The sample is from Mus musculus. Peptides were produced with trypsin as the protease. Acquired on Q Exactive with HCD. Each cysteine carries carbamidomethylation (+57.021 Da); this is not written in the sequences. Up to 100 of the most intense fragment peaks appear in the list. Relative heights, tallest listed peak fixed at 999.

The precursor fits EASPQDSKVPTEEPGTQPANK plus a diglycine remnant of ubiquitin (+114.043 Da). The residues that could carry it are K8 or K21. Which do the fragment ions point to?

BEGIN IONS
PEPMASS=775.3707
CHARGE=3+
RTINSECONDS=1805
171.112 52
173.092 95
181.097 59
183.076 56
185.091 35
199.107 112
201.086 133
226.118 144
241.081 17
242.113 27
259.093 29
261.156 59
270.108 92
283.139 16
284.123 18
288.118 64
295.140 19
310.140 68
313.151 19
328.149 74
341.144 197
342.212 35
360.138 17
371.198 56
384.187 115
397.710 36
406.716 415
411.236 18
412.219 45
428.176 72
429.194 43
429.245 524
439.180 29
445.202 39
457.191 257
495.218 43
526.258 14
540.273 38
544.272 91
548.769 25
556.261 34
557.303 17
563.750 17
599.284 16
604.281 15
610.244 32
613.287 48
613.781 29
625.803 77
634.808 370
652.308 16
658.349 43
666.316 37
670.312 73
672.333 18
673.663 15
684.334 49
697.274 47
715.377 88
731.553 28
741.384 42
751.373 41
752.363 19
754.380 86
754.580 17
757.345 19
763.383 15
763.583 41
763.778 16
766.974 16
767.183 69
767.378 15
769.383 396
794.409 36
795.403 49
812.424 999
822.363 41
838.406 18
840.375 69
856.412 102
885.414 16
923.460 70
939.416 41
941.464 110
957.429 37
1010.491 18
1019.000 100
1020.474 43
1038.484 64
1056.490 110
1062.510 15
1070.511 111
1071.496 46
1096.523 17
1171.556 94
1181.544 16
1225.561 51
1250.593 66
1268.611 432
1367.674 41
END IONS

K8 carries the modification: EASPQDSK(gg)VPTEEPGTQPANK. The signal assigned to y4 at 429.245, y8 at 812.424 and y12 at 1268.611 is compatible with K8 and not with K21.

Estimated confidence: 99%
Fragment assignments: {"812.42": "y8", "429.25": "y4", "1268.61": "y12", "406.72": "y8^2", "769.38": "PQDSK(gg)V internal", "634.81": "y12^2", "457.19": "PTEE internal", "341.14": "PQD internal", "226.12": "PQ internal", "201.09": "b2", "384.19": "ASPQ internal", "199.11": "PT internal", "1070.51": "y10", "941.46": "y9", "1056.49": "b9", "1019.00": "y18^2", "173.09": "a2", "1171.56": "y11", "270.11": "b3-18", "544.27": "DSK(gg)V internal", "715.38": "y7", "625.80": "y12-18^2", "328.15": "PTE internal", "670.31": "PQDSK(gg) internal", "428.18": "SPQD internal", "923.46": "y9-18", "310.14": "PTE-18 internal", "1250.59": "y12-18", "288.12": "b3", "1038.48": "b9-18", "261.16": "y2", "181.10": "PT-18 internal", "183.08": "b2-18", "171.11": "PT-28 internal", "684.33": "y13^2", "795.40": "y8-17", "697.27": "b7-18", "412.22": "y4-17", "495.22": "b5-18", "658.35": "y6", "1367.67": "y13", "939.42": "b8-18", "445.20": "DSK(gg) internal", "540.27": "y5-17", "957.43": "b8", "397.71": "y8-18^2", "794.41": "y8-18", "185.09": "SP internal", "342.21": "K(gg)V internal", "610.24": "b6-18", "259.09": "EE internal", "313.15": "SPQ internal", "295.14": "SPQ-18 internal", "1010.49": "y18-17^2", "411.24": "y4-18", "284.12": "EPG internal", "360.14": "TEE internal", "241.08": "EE-18 internal", "557.30": "y5", "283.14": "PAN internal", "1062.51": "y19^2"}